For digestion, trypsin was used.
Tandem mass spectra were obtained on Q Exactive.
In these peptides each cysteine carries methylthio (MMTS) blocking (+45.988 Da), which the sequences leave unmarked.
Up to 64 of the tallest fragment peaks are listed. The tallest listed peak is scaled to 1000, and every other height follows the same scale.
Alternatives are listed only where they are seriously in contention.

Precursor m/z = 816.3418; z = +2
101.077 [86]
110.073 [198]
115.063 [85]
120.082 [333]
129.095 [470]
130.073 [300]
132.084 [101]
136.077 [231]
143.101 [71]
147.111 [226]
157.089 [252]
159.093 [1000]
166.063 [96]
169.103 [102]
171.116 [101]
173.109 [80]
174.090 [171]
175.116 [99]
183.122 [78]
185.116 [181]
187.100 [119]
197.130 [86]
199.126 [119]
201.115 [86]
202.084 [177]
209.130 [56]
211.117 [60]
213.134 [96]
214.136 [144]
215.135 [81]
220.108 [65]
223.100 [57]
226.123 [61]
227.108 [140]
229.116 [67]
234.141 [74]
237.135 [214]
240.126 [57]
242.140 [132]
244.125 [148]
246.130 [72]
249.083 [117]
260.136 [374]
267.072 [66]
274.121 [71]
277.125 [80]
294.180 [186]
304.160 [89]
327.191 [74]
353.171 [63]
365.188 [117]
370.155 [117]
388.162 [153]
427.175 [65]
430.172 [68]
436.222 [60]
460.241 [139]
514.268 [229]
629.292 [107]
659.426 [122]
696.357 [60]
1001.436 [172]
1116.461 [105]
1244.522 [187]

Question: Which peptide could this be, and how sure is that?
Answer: NSWGADWGEDGYFK
P(correct): 0.99
Could also be: none found

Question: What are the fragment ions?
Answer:
147.111 y1 +K
294.180 y2 +F
514.268 y4 +GY
629.292 y5 +D
1001.436 y8 +WGE
1116.461 y9 +D
1244.522 y11 +GA
202.084 b2 +NS
388.162 b3 +W
370.155 b3-H2O
427.175 b4-H2O
174.090 a2
430.172 WGAD internal
120.082 imm. F
136.077 imm. Y
159.093 imm. W

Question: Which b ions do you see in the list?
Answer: b2 and b3.